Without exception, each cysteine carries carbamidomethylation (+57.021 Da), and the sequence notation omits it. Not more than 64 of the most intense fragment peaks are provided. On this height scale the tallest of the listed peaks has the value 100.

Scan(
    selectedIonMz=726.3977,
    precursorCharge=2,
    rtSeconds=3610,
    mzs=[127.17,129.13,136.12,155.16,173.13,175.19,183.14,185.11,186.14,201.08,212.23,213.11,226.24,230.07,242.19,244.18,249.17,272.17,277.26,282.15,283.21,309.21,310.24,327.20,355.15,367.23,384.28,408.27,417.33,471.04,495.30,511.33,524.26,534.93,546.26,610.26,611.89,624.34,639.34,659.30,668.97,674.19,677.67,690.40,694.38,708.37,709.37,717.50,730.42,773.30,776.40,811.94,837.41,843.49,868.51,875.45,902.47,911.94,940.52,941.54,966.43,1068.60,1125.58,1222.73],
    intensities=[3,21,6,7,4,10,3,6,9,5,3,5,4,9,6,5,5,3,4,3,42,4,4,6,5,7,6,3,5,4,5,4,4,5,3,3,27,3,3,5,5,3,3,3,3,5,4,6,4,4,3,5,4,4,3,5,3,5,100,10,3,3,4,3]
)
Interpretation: DNPGKPLALEIER 0.99
PTMs: none
Molecular formula: C63H106N18O21
Monoisotopic mass: 1450.7780 Da
Share of listed intensity explained: 52%
Precursor neutral mass: 1450.781 Da
Order taken from the database: I11-E12
What each peak is:
y1 175.19
b2-H2O 212.23
b2-NH3 213.11
b2 230.07
b3-H2O 309.21
b3 327.20
b4-NH3 367.23
b4 384.28
y3 417.33
b5-NH3 495.30
y9^2 534.93
y4 546.26
y11^2 611.89
y5 659.30
y12^2 668.97
a7 694.38
parent-H2O^2 717.50
y6 730.42
b8-NH3 776.40
y7 843.49
y8 940.52
y8 iso1 941.54
y9 1068.60
y11 1222.73

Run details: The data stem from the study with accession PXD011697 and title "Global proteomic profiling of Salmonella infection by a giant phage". Species of origin: Salmonella phage SPN3US. Sample details: material: cells; medium: M9CA medium with glucose. The sample was digested using trypsin. The mass spectrometer used for acquisition was Orbitrap Fusion Lumos. Expect fragment mass errors of up to 0.5 m/z.